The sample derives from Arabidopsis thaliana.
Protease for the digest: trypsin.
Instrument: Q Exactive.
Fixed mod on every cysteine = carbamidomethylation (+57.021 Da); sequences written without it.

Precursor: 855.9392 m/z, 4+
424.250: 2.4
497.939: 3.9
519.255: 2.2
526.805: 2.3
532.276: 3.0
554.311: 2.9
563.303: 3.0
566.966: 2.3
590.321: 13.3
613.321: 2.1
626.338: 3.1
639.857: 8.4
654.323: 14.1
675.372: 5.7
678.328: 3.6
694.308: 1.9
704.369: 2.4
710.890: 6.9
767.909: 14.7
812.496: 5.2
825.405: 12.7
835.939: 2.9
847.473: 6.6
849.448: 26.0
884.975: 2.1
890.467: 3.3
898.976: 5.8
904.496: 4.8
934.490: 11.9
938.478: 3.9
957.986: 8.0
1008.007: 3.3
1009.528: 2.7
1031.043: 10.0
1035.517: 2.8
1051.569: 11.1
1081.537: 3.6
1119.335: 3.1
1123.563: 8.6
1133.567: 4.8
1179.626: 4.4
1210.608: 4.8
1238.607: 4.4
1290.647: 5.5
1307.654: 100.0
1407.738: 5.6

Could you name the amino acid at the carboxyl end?
Lysine [K].

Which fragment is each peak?
563.303 = y5 | 678.328 = y6 +D | 825.405 = y7 +F | 938.478 = y8 +I | 1123.563 = y10 +GQ | 1210.608 = y11 +S | 1307.654 = y12 +P | 654.323 = y12^2 | 554.311 = b6 | 847.473 = b9 +PPV | 424.250 = b9^2 | 904.496 = b10 +G | 1051.569 = b11 +F | 1179.626 = b12 +Q | 590.321 = b12^2 | 639.857 = b13^2 +V | 675.372 = b14^2 +A | 710.890 = b15^2 +A | 767.909 = b16^2 +N | 849.448 = b17^2 +Y | 898.976 = b18^2 +V | 934.490 = b19^2 +A | 1008.007 = b20^2 +M[Oxidation] | 1290.647 = y12-NH3 | 890.467 = b18-NH3^2

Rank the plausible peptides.
VGRGPSPPVGFQVAANYVAM[Oxidation]VPSGQIFDSSLEK (firm, 99%)

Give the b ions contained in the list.
b6, b9, b10, b11, b12, b13, b14, b15, b16, b17, b18, b19 and b20.

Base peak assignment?
m/z 1307.654: y12, the last 12 residues (PSGQIFDSSLEK), charge 1+.

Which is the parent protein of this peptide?
Peptidyl-prolyl cis-trans isomerase FKBP16-3, chloroplastic (FKBP16-3, O22870), residues 115 to 147 (other genes whose proteins hold it: 1).

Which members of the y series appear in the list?
y5, y6, y7, y8, y10, y11 and y12.